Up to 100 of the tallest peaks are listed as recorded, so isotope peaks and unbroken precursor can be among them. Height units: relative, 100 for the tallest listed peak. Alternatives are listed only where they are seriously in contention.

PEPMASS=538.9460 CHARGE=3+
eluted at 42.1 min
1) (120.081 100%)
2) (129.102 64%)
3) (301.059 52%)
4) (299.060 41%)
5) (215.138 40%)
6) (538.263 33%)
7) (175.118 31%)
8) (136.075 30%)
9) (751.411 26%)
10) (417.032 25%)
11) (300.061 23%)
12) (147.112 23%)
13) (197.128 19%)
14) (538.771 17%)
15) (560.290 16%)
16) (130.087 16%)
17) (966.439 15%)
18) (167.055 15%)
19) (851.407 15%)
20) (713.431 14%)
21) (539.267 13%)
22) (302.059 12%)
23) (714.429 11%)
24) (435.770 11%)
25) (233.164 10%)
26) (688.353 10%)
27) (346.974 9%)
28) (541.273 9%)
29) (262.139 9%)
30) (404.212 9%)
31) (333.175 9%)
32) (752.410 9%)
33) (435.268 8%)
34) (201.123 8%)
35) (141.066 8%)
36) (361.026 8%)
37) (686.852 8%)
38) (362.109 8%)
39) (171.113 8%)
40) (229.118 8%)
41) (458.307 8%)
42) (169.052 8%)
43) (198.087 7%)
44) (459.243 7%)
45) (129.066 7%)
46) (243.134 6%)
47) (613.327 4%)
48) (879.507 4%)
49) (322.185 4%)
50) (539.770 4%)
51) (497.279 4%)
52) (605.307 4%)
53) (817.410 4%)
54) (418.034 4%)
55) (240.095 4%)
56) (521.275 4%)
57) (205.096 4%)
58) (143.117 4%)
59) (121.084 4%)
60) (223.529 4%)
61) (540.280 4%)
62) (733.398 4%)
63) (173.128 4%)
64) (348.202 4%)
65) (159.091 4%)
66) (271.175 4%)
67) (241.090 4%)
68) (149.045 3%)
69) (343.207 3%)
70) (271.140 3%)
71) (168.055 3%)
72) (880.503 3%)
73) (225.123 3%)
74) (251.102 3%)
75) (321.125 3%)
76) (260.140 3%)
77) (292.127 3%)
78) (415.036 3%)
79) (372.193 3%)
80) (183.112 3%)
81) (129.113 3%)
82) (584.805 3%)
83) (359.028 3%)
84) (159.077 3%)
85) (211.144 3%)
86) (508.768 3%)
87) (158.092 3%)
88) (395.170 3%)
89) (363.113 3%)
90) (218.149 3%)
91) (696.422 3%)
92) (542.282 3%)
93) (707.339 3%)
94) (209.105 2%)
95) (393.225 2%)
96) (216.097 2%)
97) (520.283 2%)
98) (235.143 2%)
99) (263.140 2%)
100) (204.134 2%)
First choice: ELFGTGMKPIHAADK
P(correct): 99%
PTMs: none
Formula: C72H115N19O21S
Mass error: -4.6 ppm
Explained intensity: 38%
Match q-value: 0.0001
From protein: CCR4-NOT transcription complex subunit 6-like (Cnot6l, Q8VEG6)
Observed mass: 1613.816 Da
Annotation:
120.081: imm F
121.084: imm F iso1
129.102: y1-H2O
130.087: y1-NH3
147.112: y1
198.087: int GTG-H2O
215.138: a2
216.097: int GTG
225.123: b2-H2O
243.134: b2
262.139: y2
263.140: y2 iso1
271.140: y5++
322.185: int IHA
333.175: y3
348.202: int PIH
372.193: b3-H2O
393.225: int IHAA
404.212: y4
541.273: y5
584.805: y11++
605.307: int PIHAAD
613.327: y12++
686.852: y13++
733.398: y7-H2O
751.411: y7
752.410: y7 iso1
879.507: y8
880.503: y8 iso1

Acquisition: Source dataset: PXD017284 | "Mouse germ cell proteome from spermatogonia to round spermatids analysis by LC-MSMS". The sample analysed here came from Mus musculus. The sample: material: male germ cells; fraction: fraction 3. The sample was digested using trypsin. Which instrument and fragmentation? Q Exactive HF and HCD.